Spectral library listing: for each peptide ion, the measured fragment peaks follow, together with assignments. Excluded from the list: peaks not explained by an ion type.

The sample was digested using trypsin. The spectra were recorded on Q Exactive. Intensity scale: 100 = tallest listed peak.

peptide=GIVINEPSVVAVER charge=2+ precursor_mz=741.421
102.055: 5 <E immonium>
112.087: 2 <R-NH3 immonium>
143.118: 24 <a2>
171.113: 39 <b2>
175.119: 16 <y1>
185.092: 2 <internal-PS>
185.165: 13 <internal-IV-CO>
213.160: 5 <internal-IV>
216.099: 2 <internal-NE-CO>
226.085: 2 <internal-NE-H2O>
228.134: 6 <internal-IN>
244.093: 9 <internal-NE>
270.181: 38 <b3>
284.160: 5 <internal-PSV>
357.178: 4 <internal-INE>
383.227: 2 <internal-PSVV>
403.232: 3 <y3>
428.751: 2 <y8(2+)>
454.265: 2 <internal-PSVVA>
474.266: 9 <y4>
553.334: 2 <internal-PSVVAV>
573.335: 10 <y5>
759.436: 5 <y7>
856.491: 100 <y8>
985.536: 14 <y9>
1082.542: 7 <y10-NH3>
1099.573: 69 <y10>
1212.661: 16 <y11>
Probability correct: 0.99

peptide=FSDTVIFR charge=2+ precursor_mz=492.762
120.081: 100 <F immonium>
173.128: 3 <internal-TV-CO>
175.120: 13 <y1>
183.114: 1 <internal-TV-H2O>
189.087: 1 <internal-DT-CO>
201.124: 5 <internal-TV>
203.067: 1 <internal-SD>
207.113: 15 <a2>
217.082: 2 <internal-DT>
217.099: 1 <b2-H2O>
233.165: 2 <internal-IF-CO>
235.108: 3 <b2>
261.160: 1 <internal-IF>
286.104: 2 <internal-SDT-H2O>
298.140: 4 <internal-DTV-H2O>
304.115: 3 <internal-SDT>
305.161: 6 <y2-NH3>
316.152: 3 <internal-DTV>
322.188: 3 <y2>
332.125: 2 <b3-H2O>
403.183: 2 <internal-SDTV>
418.247: 3 <y3-NH3>
433.171: 1 <b4-H2O>
435.272: 8 <y3>
534.340: 8 <y4>
635.388: 20 <y5>
732.398: 2 <y6-H2O>
750.415: 20 <y6>
819.441: 4 <y7-H2O>
837.446: 23 <y7>
Probability correct: 0.99

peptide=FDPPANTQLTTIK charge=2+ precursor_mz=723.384
120.081: 21 <F immonium>
129.102: 16 <y1-H2O>
130.086: 19 <y1-NH3>
141.102: 9 <internal-PA-CO>
147.112: 29 <y1>
167.118: 3 <internal-PP-CO>
169.097: 10 <internal-PA>
195.112: 4 <internal-PP>
230.112: 1 <internal-TQ>
235.107: 9 <a2>
260.195: 8 <y2>
263.102: 7 <b2>
266.149: 5 <internal-PPA>
283.138: 5 <internal-PAN>
361.244: 6 <y3>
380.191: 6 <internal-PPAN>
384.187: 3 <internal-PANT>
462.290: 6 <y4>
481.236: 2 <internal-PPANT>
512.244: 4 <internal-PANTQ>
535.301: 3 <y10-NH3(2+)>
575.371: 5 <y5>
609.295: 8 <internal-PPANTQ>
625.331: 3 <internal-PANTQL>
804.478: 5 <y7>
918.524: 11 <y8>
989.558: 20 <y9>
1068.597: 7 <y10-H2O>
1086.611: 70 <y10>
1165.652: 6 <y11-H2O>
1183.651: 100 <y11>
Probability correct: 0.99

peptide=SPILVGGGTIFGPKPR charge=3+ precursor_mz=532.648
120.081: 13 <F immonium>
157.098: 15 <a2>
175.119: 4 <y1>
183.149: 9 <internal-PI-CO>
185.093: 14 <b2>
185.165: 10 <internal-LV-CO>
199.181: 5 <internal-IL-CO>
211.145: 6 <internal-PI>
213.161: 2 <internal-LV>
215.140: 2 <internal-TI>
216.098: 1 <internal-GGT>
226.156: 3 <internal-PK>
227.176: 3 <internal-IL>
249.162: 1 <y4(2+)>
272.172: 6 <y2>
273.119: 4 <internal-GGGT>
277.674: 3 <y5(2+)>
280.166: 5 <b3-H2O>
283.178: 2 <internal-GPK>
298.177: 18 <b3>
324.229: 3 <internal-PIL>
383.265: 3 <a4>
407.753: 3 <y7(2+)>
411.261: 7 <b4>
486.785: 2 <y9(2+)>
497.320: 12 <y4>
506.288: 1 <y10-H2O(2+)>
510.331: 2 <b5>
537.316: 2 <y5-NH3>
554.342: 43 <y5>
684.384: 2 <y6-NH3>
701.410: 74 <y6>
814.496: 19 <y7>
915.544: 4 <y8>
972.567: 6 <y9>
1029.585: 14 <y10>
1068.596: 4 <y11-H2O>
1069.581: 4 <y11-NH3>
1086.607: 100 <y11>
1167.672: 3 <y12-H2O>
1185.677: 33 <y12>
1298.759: 8 <y13>
Probability correct: 0.99